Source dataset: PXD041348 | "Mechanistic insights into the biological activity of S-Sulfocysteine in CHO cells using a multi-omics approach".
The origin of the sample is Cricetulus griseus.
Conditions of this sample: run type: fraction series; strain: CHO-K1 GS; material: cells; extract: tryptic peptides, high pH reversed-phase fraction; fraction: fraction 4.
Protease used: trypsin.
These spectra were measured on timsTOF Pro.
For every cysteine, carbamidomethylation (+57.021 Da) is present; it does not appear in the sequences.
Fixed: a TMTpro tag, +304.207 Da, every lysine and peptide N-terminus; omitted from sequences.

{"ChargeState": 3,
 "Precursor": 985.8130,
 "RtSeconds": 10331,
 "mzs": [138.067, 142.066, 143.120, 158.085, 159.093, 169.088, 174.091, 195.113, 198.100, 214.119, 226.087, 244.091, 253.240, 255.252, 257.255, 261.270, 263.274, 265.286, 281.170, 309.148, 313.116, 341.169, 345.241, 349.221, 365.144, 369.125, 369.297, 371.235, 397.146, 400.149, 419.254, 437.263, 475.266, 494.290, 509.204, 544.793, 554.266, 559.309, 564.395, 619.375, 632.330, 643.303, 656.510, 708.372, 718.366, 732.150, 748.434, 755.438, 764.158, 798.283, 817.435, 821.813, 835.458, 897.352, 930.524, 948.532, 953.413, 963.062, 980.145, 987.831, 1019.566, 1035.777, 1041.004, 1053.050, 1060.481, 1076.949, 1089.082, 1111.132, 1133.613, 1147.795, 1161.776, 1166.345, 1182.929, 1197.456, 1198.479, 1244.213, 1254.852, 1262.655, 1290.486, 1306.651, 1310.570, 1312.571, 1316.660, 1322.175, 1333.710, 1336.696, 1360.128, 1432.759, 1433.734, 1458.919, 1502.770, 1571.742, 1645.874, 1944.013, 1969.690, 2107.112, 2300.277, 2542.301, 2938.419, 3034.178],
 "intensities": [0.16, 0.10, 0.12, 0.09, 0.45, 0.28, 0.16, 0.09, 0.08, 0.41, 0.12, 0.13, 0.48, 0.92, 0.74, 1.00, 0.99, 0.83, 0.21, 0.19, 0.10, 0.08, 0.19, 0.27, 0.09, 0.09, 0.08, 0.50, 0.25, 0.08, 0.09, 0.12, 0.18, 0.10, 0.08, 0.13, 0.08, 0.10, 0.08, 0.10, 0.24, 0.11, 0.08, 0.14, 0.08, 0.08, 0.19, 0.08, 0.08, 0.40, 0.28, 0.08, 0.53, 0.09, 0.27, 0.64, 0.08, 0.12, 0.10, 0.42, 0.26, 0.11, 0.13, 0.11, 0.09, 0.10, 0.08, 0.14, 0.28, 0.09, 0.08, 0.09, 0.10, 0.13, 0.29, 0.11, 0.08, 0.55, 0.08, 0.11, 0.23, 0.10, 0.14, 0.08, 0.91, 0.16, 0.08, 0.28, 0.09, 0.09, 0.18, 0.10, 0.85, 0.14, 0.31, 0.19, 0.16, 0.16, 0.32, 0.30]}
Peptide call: NSIESIANEAVNVLWNVCECSSR
Match confidence: near certain, 99%
Calculated monoisotopic mass: 2954.4187 Da | Precursor mass error: -0.5 ppm | Explained intensity: 30% | Bonds covered: 14 of 22 | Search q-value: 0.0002 | Measured neutral mass: 2954.417 Da
Annotation:
ion	m/z
b10	1333.710
b13	1645.874
b6	948.532
b9	1262.655
b5	835.458
Imm-W	159.093
y6	798.283
b11	1432.759
b5-H2O	817.435
b8	1133.613
b6-H2O	930.524
b7	1019.566
y10	1310.570
b10-NH3	1316.660
y9	1197.456
b3	619.375
precursor-NH3(3+)	980.145
b1	419.254
y7	897.352
y4	509.204